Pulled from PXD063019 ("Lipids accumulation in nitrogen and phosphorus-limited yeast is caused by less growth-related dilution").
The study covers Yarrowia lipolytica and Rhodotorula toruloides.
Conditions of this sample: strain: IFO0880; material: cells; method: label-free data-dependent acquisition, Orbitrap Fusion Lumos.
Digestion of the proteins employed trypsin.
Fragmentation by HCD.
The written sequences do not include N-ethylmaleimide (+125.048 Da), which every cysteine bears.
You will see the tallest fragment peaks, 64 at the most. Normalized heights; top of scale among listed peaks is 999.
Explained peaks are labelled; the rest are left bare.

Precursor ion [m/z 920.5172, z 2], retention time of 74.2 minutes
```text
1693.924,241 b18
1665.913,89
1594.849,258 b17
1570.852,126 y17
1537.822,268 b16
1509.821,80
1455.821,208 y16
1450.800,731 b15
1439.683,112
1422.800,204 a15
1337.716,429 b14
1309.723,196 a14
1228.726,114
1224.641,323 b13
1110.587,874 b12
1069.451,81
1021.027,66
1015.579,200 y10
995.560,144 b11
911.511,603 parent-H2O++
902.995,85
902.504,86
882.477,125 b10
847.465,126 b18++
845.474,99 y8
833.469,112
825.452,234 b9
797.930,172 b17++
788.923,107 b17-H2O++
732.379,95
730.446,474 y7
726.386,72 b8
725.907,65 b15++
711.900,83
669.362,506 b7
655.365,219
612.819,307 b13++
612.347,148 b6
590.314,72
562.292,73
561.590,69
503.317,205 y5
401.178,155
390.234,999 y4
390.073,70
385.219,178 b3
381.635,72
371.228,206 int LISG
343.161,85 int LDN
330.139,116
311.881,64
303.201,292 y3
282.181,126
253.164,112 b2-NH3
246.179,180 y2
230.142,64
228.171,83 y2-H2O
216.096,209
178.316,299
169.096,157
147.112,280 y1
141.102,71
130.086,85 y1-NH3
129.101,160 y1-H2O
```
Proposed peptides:
#1 LRDGGIGGVGLDNLISGVK	99%
Mods: none
Calculated monoisotopic mass: 1839.0214 Da
Error: -0.8 ppm
Explained intensity: 78%
Cleavages seen: 15 of 18